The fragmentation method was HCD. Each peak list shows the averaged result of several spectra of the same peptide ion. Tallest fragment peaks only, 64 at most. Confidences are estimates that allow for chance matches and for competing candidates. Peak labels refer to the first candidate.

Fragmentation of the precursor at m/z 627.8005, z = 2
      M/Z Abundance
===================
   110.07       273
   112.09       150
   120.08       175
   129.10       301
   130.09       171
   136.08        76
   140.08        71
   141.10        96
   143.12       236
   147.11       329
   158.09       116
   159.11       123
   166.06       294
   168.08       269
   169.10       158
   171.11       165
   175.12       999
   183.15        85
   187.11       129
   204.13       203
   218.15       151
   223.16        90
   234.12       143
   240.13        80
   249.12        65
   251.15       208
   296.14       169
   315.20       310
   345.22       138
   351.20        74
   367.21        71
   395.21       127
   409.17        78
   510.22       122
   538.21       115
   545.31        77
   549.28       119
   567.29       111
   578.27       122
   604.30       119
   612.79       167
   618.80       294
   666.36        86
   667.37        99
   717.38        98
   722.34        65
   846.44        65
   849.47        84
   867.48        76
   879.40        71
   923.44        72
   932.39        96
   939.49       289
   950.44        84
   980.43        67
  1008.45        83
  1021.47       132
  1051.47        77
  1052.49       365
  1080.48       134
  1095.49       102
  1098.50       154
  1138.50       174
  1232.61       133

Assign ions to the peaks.
175.12 = y1+ +R, 604.30 = y6+, 717.38 = y7+ +I, 846.44 = y8+ +E, 578.27 = y11++ +SAE[Cation:Na], 187.11 = b2+ +VS, 409.17 = b4+ +AE[Cation:Na], 538.21 = b5+ +E, 722.34 = b7+ +IA, 1080.48 = b11+, 158.09 = y1-NH3+, 980.43 = y9-NH3+, 1051.47 = y10-NH3+, 1138.50 = y11-NH3+, 169.10 = b2-H2O+, 240.13 = b3-H2O+, 159.11 = a2+, 510.22 = a5+, 1052.49 = a11+, 618.80 = precursor-H2O++, 112.09 = imm(R-NH3)

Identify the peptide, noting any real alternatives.
VSAEEIAAASER + a sodium ion in place of a proton (+21.982 Da) (site open) (99%)

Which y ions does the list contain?
y1, y6, y7, y8 and y11.

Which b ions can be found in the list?
b2, b4, b5, b7 and b11.

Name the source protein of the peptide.
Histidinol dehydrogenase (hisD, P06988), residues 68 to 79.

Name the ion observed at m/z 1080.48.
For m/z 1080.48, the assignment is b11+: the first 11 residues (VSAEEIAAASE), charge 1+.